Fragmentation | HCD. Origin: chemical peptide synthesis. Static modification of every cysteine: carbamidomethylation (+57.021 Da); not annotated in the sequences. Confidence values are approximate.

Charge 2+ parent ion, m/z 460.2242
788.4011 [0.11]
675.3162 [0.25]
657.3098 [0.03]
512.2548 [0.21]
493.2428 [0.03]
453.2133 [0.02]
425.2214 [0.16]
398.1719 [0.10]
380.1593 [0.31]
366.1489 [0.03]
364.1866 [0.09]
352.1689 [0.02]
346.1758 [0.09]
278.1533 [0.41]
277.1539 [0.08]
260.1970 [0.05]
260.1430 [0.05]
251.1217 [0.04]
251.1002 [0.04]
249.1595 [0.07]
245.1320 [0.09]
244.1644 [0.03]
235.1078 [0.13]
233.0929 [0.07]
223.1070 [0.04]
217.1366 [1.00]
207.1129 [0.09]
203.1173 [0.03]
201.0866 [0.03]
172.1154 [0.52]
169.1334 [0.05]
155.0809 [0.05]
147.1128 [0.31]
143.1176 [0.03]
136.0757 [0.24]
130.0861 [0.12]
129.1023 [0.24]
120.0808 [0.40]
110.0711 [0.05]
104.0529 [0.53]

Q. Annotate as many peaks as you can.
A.
104.05,immonium M
120.08,immonium F
129.10,y1-18
130.09,y1-17
136.08,immonium Y
147.11,y1
207.11,int(SF-28)
217.14,a2
223.11,int(YS-28)
233.09,int(YS-18)
235.11,int(SF)
245.13,b2
249.16,int(LY-28)
251.10,int(YS)
260.14,y2-18
277.15,int(LY)
278.15,y2
346.18,int(LYS-18)
364.19,int(LYS)
366.15,int(SFM)
380.16,int(YSF-18)
398.17,int(YSF)
425.22,y3
512.25,y4
657.31,y5-18
675.32,y5
788.40,y6

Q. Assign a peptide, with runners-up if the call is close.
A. MLYSFMK - 0.99